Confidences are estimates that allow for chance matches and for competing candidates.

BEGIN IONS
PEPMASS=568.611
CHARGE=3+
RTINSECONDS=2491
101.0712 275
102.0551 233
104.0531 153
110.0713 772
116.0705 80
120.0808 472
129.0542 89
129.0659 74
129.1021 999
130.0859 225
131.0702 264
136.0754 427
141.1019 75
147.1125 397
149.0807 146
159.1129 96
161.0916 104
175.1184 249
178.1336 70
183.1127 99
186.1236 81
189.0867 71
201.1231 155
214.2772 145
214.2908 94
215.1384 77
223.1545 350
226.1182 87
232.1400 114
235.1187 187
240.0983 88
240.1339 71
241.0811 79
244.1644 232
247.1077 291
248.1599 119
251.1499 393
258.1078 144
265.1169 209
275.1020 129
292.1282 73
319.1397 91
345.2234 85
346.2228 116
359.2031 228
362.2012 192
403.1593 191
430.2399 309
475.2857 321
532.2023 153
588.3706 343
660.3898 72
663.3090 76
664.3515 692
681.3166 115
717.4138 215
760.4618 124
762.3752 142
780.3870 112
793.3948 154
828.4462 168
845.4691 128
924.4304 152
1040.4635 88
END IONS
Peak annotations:
mz,ion
175.12,y1
359.20,y3
430.24,y4
664.35,y6
793.39,y7
924.43,y8
251.15,b2
240.13,b4++
681.32,b6
780.39,b7
1040.46,b9
346.22,b3-H2O
663.31,b6-H2O
762.38,b7-H2O
223.15,a2
102.06,immonium E
104.05,immonium M
110.07,immonium H
Best match: HLLDDSVMEPHAPSR
Match probability: 0.99
Formula: C72H114N22O24S
Monoisotopic mass: 1702.8097 Da
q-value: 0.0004
From protein: Ras-specific guanine nucleotide-releasing factor RalGPS2 (Ralgps2, Q9ERD6)
Residues: 376-390
Protein's organism: Mus musculus
Measured neutral mass: 1702.811 Da
Residues whose order the peaks leave open: H1-L2, L3-D4, D5-S6, P10-H11, P13-S14
Probable second peptide in the scan: EYQELLNTK, charge 2, m/z 569.29; its peaks: y1 147.11, y2 248.16, y3 362.20, y4 475.29, y5 588.37, y6 717.41, y7 845.47

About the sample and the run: Source species: Mus musculus. Conditions of this sample: strain: Fh1fl/fl cell line; material: cells; genotype: wild type (Fh1 floxed); time: 48 hours culture; extract: RIME immunoprecipitation, on-bead tryptic digest. The proteins underwent trypsin digestion. The instrument was Q Exactive HF, and the fragmentation method was HCD.